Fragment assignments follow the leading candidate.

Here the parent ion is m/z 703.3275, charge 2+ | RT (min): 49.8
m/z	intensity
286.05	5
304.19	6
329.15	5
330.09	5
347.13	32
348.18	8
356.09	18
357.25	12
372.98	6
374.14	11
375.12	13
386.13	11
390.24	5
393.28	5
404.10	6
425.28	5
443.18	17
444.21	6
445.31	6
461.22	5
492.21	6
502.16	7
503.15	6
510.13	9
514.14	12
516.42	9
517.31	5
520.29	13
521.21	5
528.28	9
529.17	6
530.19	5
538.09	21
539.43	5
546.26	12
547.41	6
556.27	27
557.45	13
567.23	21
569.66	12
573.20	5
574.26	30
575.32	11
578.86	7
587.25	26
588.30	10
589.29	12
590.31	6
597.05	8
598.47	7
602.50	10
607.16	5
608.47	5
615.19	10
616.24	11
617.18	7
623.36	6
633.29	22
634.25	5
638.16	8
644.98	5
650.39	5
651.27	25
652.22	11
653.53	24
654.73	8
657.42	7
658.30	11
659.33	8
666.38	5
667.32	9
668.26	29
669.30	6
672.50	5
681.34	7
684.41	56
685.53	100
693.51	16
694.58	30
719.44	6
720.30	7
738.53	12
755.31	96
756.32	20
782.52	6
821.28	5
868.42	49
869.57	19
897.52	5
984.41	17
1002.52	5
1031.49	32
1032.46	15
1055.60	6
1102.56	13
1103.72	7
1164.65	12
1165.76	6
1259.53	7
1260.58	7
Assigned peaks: b3-H2O at 286.05 | b3 at 304.19 | a4 at 347.13 | b4 at 375.12 | y3-H2O at 386.13 | y3 at 404.10 | a5 at 510.13 | y8 2+ at 516.42 | b5 at 538.09 | y4 at 567.23 | y10 2+ at 616.24 | b6-H2O at 633.29 | b6-H2O isotope at 634.25 | y5-H2O at 650.39 | b6 at 651.27 | b6 isotope at 652.22 | y5 at 668.26 | y5 isotope at 669.30 | parent-H2O 2+ at 694.58 | b7-H2O at 720.30 | y6 at 755.31 | y6 isotope at 756.32 | b8-H2O at 821.28 | y7 at 868.42 | y7 isotope at 869.57 | b9-H2O at 984.41 | b9 at 1002.52 | y8 at 1031.49 | y8 isotope at 1032.46 | y9 at 1102.56 | y9 isotope at 1103.72 | b11 at 1259.53 | b11 isotope at 1260.58
Proposed sequence: SSEAYLSTYEQK
Assignment confidence: 0.99
Modified residues: none
Formula: C61H92N14O24
Share of listed intensity explained: 43%
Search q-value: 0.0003
Observed mass: 1404.640 Da
Stretches of unproven order: E10-Q11

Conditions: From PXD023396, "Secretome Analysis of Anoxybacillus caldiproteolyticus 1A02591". Biological source: Thermaerobacillus caldiproteolyticus. The sample: strain: 1A02591; material: culture supernatant (secretome); medium: casein medium (0.3% casein, 0.2% yeast extract, artificial seawater, pH 7.5); time: 12 h growth at 55°C; extract: TCA/acetone precipitated proteins, trypsin digest; genome: JAEILW000000000. Digestion protease: trypsin. Tandem mass spectra were obtained on LTQ Orbitrap Elite by means of CID fragmentation. Low-resolution MS/MS; allow 0.5 m/z on fragment masses.